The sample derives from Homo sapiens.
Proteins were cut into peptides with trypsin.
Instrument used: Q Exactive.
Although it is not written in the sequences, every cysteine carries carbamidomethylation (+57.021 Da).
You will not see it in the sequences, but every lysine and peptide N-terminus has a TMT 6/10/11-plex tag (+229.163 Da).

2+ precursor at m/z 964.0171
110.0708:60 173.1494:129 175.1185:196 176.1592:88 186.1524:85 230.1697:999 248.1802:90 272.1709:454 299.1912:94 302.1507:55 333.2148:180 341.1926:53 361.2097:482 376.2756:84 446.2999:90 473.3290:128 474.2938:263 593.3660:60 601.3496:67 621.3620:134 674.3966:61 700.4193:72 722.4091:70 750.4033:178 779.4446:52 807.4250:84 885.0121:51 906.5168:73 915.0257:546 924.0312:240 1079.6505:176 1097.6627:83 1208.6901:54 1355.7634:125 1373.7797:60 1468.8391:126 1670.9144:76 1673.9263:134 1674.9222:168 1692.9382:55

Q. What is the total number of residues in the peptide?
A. 12 amino acid residues.

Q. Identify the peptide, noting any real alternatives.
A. MIFEGPNKLS[Phospho]PR
Probability correct: 99%
Alternatives: nothing close

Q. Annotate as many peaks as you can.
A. y1 (175.1185), y2 (272.1709), b1 (361.2097), b2 (474.2938), b3 (621.3620), b4 (750.4033), b5 (807.4250), y3-H3PO4 (341.1926), y8-H3PO4 (1079.6505), y9-H3PO4 (1208.6901), y10-H3PO4 (1355.7634), y11-H3PO4 (1468.8391), b10-H3PO4++ (779.4446), a1 (333.2148), a2 (446.2999), a3 (593.3660), a4 (722.4091), p-H3PO4++ (915.0257), tag ion (230.1697)